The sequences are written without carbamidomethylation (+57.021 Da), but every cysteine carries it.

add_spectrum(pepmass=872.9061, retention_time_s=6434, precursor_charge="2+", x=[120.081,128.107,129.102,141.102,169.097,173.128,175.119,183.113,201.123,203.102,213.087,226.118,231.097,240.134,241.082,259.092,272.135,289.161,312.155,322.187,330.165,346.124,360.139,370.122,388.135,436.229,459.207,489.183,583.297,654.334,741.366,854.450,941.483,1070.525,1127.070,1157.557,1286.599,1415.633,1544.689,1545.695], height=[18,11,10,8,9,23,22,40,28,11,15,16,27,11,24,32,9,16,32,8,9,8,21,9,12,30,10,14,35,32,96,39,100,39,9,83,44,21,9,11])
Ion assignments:
175.119: y1
289.161: y2
436.229: y3
583.297: y4
654.334: y5
741.366: y6
854.450: y7
941.483: y8
1070.525: y9
1157.557: y10
1286.599: y11
1415.633: y12
1544.689: y13
201.123: b2
330.165: b3
459.207: b4
272.135: y2-NH3
183.113: b2-H2O
312.155: b3-H2O
173.128: a2
203.102: int TE-CO
213.087: int TE-H2O
231.097: int TE
241.082: int EE-H2O
259.092: int EE
346.124: int EES
360.139: int TEE
370.122: int EEE-H2O
388.135: int EEE
489.183: int TEEE
120.081: immonium F
1545.695: y13 M+1
Top hit: VTEEESESLSAFFNR
How sure: very high
PTMs: none
Monoisotopic mass: 1743.7952 Da
Precursor error: +1.4 ppm
Share of listed intensity explained: 92%
Precursor neutral mass: 1743.798 Da
Order not shown by the fragments: V1-T2

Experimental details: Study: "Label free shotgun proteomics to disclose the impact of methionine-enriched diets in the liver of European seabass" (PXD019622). The sample comes from Dicentrarchus labrax. Sample details: material: liver; time: 85 days of feeding. The protease used was trypsin. The instrument in this experiment was Q Exactive.